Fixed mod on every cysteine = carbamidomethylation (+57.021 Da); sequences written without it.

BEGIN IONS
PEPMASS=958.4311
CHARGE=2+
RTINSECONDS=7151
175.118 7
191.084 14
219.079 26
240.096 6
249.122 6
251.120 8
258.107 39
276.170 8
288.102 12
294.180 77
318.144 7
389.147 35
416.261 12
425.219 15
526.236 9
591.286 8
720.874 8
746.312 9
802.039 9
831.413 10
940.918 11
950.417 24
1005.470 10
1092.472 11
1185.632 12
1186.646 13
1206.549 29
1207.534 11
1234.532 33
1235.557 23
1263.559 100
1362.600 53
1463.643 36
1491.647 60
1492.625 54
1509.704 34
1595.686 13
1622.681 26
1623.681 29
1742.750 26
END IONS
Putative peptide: not identified
Observed mass: 1914.848 Da

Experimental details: Peptides were generated by digestion with trypsin. Which instrument? Q Exactive.